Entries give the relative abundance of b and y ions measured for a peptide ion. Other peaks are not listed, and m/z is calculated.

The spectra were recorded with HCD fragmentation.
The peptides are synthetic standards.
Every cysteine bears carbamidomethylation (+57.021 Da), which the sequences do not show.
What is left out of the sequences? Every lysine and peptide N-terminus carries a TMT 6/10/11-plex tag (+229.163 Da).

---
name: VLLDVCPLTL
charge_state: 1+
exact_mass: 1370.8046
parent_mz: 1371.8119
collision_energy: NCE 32
mz: [233.150, 329.239, 442.323, 443.286, 555.407, 603.317, 670.434, 769.502, 929.533, 1026.586, 1139.670, 1240.717]
height: [2, 27, 29, 5, 20, 4, 100, 32, 33, 3, 5, 10]
ann: ["y2", "b1", "b2", "y4", "b3", "y5", "b4", "b5", "b6", "b7", "b8", "b9"]

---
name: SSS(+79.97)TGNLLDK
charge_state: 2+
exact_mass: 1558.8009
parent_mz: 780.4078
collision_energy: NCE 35
mz: [317.202, 376.276, 404.234, 491.303, 604.387, 717.471, 831.514, 843.345, 888.535, 956.429, 989.583, 1184.540]
height: [24, 100, 14, 22, 16, 9, 5, 3, 8, 2, 12, 3]
ann: ["b1", "y1", "b2", "y2", "y3", "y4", "y5", "b6", "y6", "b7", "y7", "b9"]

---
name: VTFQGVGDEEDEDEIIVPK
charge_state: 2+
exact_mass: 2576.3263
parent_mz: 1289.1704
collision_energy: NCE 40
mz: [329.239, 376.276, 430.286, 473.328, 572.397, 577.355, 685.481, 705.413, 762.435, 861.503, 918.525, 927.608, 1033.552, 1162.594, 1291.637, 1406.664, 1535.706, 1650.733, 1779.776, 1892.860]
height: [22, 24, 19, 100, 13, 16, 3, 25, 29, 25, 6, 2, 19, 9, 6, 8, 2, 7, 7, 1]
ann: ["b1", "y1", "b2", "y2", "y3", "b3", "y4", "b4", "b5", "b6", "b7", "y6", "b8", "b9", "b10", "b11", "b12", "b13", "b14", "b15"]

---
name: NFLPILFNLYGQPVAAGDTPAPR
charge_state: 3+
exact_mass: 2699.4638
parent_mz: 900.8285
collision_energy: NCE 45
mz: [175.119, 272.172, 343.209, 344.213, 440.262, 491.282, 541.309, 604.366, 701.418, 713.358, 784.395, 814.502, 855.432, 927.586, 954.500, 1051.553, 1074.655, 1188.698, 1236.633, 1399.696]
height: [9, 12, 2, 27, 16, 64, 38, 100, 13, 4, 6, 63, 10, 27, 3, 22, 3, 3, 6, 2]
ann: ["y1", "y2", "y3", "b1", "y4", "b2", "y5", "b3", "b4", "y7", "y8", "b5", "y9", "b6", "y10", "y11", "b7", "b8", "y13", "y14"]

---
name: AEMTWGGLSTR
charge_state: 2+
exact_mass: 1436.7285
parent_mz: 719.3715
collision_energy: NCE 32
mz: [175.119, 276.167, 301.207, 363.199, 430.250, 476.283, 533.304, 561.290, 590.326, 662.338, 776.405, 848.417, 877.453, 905.439, 962.460, 1008.493, 1075.544, 1137.536, 1162.576, 1263.624]
height: [94, 13, 68, 12, 84, 6, 26, 47, 39, 72, 50, 34, 48, 30, 100, 72, 49, 65, 29, 30]
ann: ["y1", "y2", "b1", "y3", "b2", "y4", "y5", "b3", "y6", "b4", "y7", "b5", "y8", "b6", "b7", "y9", "b8", "y10", "b9", "b10"]

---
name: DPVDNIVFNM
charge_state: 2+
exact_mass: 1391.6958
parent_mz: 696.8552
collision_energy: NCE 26
mz: [150.058, 264.101, 345.197, 411.170, 510.238, 541.318, 656.345, 770.388, 883.472, 982.541, 1129.609]
height: [7, 56, 7, 43, 8, 10, 20, 70, 99, 100, 34]
ann: ["y1", "y2", "b1", "y3", "y4", "b3", "b4", "b5", "b6", "b7", "b8"]

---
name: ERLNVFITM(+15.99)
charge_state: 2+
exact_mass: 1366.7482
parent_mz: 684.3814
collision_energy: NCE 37
mz: [166.053, 267.101, 359.213, 371.724, 421.258, 494.793, 515.314, 551.335, 601.858, 742.441, 841.509, 988.578, 1101.662]
height: [25, 34, 3, 14, 26, 100, 3, 43, 20, 11, 23, 57, 13]
ann: ["y1", "y2", "b1", "b4²⁺", "b5²⁺", "b6²⁺", "b2", "b7²⁺", "b8²⁺", "b4", "b5", "b6", "b7"]

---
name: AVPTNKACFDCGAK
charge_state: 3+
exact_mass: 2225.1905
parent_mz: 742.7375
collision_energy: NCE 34
mz: [301.207, 376.276, 400.276, 504.334, 535.342, 570.861, 650.876, 664.365, 712.419, 779.392, 781.924, 913.968, 926.460, 963.503, 1086.491, 1157.528]
height: [93, 29, 100, 14, 14, 14, 14, 64, 7, 14, 43, 93, 21, 14, 7, 7]
ann: ["b1", "y1", "b2", "y3", "b6²⁺", "b7²⁺", "b8²⁺", "y4", "b5", "y5", "b10²⁺", "y12²⁺", "y6", "y13²⁺", "y7", "y8"]

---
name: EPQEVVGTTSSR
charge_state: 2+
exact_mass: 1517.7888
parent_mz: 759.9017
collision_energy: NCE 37
mz: [175.119, 262.151, 349.183, 359.213, 450.231, 456.266, 551.278, 580.799, 584.324, 608.300, 707.368, 713.367, 806.437, 812.435, 911.504, 935.479, 968.525, 1063.538, 1069.573, 1160.591, 1170.620, 1257.652]
height: [18, 4, 4, 100, 4, 5, 3, 4, 8, 15, 14, 27, 18, 24, 12, 13, 6, 6, 3, 93, 1, 1]
ann: ["y1", "y2", "y3", "b1", "y4", "b2", "y5", "y11²⁺", "b3", "y6", "y7", "b4", "y8", "b5", "b6", "y9", "b7", "y10", "b8", "y11", "b9", "b10"]

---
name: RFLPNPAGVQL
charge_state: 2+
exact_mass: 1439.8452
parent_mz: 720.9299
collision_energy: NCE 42
mz: [132.102, 260.160, 386.271, 429.263, 477.790, 513.308, 533.340, 541.819, 584.340, 591.353, 646.424, 655.383, 743.477, 857.519, 954.572, 1025.609, 1082.631, 1181.699]
height: [14, 13, 26, 95, 81, 70, 13, 100, 4, 12, 18, 5, 5, 71, 5, 9, 35, 4]
ann: ["y1", "y2", "b1", "b5²⁺", "b6²⁺", "b7²⁺", "b2", "b8²⁺", "y6", "b9²⁺", "b3", "b10²⁺", "b4", "b5", "b6", "b7", "b8", "b9"]